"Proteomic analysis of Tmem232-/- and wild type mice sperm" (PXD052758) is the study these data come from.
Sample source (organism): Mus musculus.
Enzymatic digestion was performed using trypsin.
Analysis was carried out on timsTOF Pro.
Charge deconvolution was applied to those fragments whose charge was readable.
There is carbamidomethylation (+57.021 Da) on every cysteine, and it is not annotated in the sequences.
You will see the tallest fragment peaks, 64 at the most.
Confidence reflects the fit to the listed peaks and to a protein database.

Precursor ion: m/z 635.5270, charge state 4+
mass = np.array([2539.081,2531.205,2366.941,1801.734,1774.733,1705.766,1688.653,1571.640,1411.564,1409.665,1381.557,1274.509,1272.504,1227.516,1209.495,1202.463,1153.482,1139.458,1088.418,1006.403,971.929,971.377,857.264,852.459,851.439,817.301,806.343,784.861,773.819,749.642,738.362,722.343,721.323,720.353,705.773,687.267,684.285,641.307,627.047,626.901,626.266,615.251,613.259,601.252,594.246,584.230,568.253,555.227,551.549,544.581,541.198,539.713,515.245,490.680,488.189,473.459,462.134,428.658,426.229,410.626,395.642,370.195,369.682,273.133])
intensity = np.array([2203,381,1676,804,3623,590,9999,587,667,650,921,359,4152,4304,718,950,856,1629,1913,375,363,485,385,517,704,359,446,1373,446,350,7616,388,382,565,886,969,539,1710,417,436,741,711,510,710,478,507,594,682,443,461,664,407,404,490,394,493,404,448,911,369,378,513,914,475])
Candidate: DDRDANFHCAAHYDLPSGQHGR [probable]
Theoretical neutral mass: 2538.0843 Da
Matched intensity: 46%
Backbone bonds with an ion: 8 of 21
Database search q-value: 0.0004
Protein match: Basal cell adhesion molecule (Bcam, Q9R069)
Residues: 222-243
Species: Mus musculus
Marked peaks:
y6	641.307
y7	738.362
y7^2	369.682
y8	851.439
y8^2	426.229
y14^2	784.861
y15	1705.766
b6	687.267
b8	971.377
b10	1202.463
b12^2	705.773
b14	1688.653
b15	1801.734
b15^3	601.252
y7-H2O	720.353
y7-NH3	721.323
b7-NH3	817.301
precursor	2539.081